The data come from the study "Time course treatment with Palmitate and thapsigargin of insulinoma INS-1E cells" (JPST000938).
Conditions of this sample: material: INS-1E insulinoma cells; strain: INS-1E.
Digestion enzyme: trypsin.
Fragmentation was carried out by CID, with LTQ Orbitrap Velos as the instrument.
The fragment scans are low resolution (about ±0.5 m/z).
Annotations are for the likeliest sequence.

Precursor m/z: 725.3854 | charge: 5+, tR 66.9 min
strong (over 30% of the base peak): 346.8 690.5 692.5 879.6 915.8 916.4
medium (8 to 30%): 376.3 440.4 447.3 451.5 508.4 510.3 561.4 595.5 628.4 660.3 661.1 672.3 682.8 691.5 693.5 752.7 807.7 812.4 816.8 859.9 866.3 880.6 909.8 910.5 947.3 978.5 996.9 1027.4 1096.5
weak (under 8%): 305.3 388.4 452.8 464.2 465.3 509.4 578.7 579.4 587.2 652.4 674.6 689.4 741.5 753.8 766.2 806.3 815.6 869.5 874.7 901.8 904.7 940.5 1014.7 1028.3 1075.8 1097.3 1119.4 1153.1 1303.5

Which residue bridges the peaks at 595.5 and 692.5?
The spacing of 97.0 matches proline (P), whose residue mass is 97.1.

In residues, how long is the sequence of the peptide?
A total of 27 residues.

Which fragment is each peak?
346.8 -> y4++, 376.3 -> b3, 440.4 -> b5++, 447.3 -> b4, 451.5 -> y1, 452.8 -> y6++, 508.4 -> y2, 509.4 -> y2 isotope, 510.3 -> y7++, 595.5 -> y3, 660.3 -> b9++ or y9++, 674.6 -> y4-H2O, 692.5 -> y4, 693.5 -> y4 isotope, 752.7 -> y11++, 766.2 -> b11++, 816.8 -> y12++, 866.3 -> y13++, 879.6 -> b5, 880.6 -> b5 isotope, 904.7 -> y6, 915.8 -> y22+++, 947.3 -> b14++, 996.9 -> b15++, 1096.5 -> b17++ or y17++

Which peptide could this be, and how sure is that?
[+42.0106]-M[+15.9949]EGAK[+304.2054]PTLQLVYQAVQALYHDPDPSGK[+304.2054]
Reliability: 0.99